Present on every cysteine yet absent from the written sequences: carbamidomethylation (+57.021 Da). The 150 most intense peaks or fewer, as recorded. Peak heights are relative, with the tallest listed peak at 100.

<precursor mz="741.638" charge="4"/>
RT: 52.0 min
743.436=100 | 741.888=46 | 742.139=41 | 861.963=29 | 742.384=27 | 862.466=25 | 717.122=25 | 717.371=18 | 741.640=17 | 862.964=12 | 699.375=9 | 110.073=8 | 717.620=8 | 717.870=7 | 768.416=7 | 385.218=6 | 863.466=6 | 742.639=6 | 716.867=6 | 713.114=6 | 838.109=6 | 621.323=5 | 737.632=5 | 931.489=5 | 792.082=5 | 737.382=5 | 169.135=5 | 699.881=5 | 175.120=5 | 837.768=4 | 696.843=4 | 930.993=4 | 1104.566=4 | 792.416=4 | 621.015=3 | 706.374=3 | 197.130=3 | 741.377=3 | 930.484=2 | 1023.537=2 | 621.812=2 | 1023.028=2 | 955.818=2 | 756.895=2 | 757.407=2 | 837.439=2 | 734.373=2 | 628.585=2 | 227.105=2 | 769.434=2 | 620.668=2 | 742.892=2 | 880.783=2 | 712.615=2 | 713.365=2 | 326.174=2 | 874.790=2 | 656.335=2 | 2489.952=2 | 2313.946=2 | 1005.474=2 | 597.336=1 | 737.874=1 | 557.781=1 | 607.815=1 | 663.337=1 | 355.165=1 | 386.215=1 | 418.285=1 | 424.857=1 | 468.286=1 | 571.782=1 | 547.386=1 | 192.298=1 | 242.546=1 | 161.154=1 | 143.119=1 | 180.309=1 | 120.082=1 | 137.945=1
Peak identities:
- imm(H), 110.07
- imm(F), 120.08
- a2, 169.14
- y1, 175.12
- b2, 197.13
- b3, 326.17
- internal-PEQ, 355.17
- y6 2+, 385.22
- y10-H2O 2+, 597.34
- y15 3+, 620.67
- y11 2+, 699.38
- y11 2+ iso1, 699.88
- y25 4+, 716.87
- b14-H2O 2+, 717.37
- b14-H2O 2+ iso1, 717.87
- precursor-NH3 4+, 737.38
- precursor-NH3 4+ iso1, 737.63
- precursor 4+, 741.64
- precursor 4+ iso1, 741.89
- precursor 4+ iso2, 742.14
- precursor 4+ iso3, 742.38
- y12 2+, 756.90
- y6, 769.43
- y22 3+, 837.44
- y22 3+ iso1, 837.77
- y22 3+ iso2, 838.11
- y14 2+, 861.96
- y14 2+ iso1, 862.47
- y14 2+ iso2, 862.96
- y14 2+ iso3, 863.47
- y15 2+, 930.48
- y15 2+ iso1, 930.99
- y15 2+ iso2, 931.49
- y17 2+, 1023.03
- y17 2+ iso1, 1023.54
- b11, 1104.57
Best candidate: VPEQHASVAGQHPLDWLLTDRGPFHR
ID confidence: 0.90
PTMs: none; Intensity explained: 60%; Bond coverage: 11 of 25; Protein: BMP/retinoic acid-inducible neural-specific protein 2 (BRINP2, Q9C0B6); Protein positions: 42-67; Neutral mass: 2962.523 Da

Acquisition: Sample species: Homo sapiens. Fragmentation was carried out by HCD.